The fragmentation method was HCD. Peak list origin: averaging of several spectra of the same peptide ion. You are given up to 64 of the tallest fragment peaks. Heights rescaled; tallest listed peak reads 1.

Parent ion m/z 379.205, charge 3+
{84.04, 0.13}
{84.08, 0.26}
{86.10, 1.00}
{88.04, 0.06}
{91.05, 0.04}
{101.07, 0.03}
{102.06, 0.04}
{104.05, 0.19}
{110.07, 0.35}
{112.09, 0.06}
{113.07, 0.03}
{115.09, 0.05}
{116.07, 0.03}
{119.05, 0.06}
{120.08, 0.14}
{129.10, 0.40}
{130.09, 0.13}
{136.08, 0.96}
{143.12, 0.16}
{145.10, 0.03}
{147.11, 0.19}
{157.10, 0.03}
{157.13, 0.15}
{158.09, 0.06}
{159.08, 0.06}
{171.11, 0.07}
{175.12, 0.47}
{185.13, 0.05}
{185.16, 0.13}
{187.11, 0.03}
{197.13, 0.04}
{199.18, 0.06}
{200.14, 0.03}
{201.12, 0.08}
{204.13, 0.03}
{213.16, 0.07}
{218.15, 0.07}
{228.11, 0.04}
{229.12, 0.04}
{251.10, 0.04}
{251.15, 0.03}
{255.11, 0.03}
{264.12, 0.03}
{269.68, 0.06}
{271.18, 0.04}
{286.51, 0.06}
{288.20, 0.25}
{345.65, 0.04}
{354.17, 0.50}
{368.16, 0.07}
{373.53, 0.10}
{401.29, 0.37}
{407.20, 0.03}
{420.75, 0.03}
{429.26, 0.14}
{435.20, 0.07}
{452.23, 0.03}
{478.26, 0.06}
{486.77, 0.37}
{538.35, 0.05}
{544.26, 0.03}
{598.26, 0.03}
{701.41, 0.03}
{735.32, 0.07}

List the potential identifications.
#1 YDRYHLIR (confident, 99%)

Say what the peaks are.
m/z 175.12: y1
m/z 288.20: y2
m/z 401.29: y3
m/z 538.35: y4
m/z 269.68: y4^2
m/z 701.41: y5
m/z 429.26: y6^2
m/z 286.51: y6^3
m/z 486.77: y7^2
m/z 435.20: b3
m/z 598.26: b4
m/z 735.32: b5
m/z 368.16: b5^2
m/z 158.09: y1-NH3
m/z 271.18: y2-NH3
m/z 420.75: y6-NH3^2
m/z 478.26: y7-NH3^2
m/z 251.10: a2
m/z 407.20: a3
m/z 373.53: p-NH3^3
m/z 251.15: int HL
m/z 86.10: immonium L/I
m/z 88.04: immonium D
m/z 110.07: immonium H
m/z 112.09: immonium R-NH3
m/z 136.08: immonium Y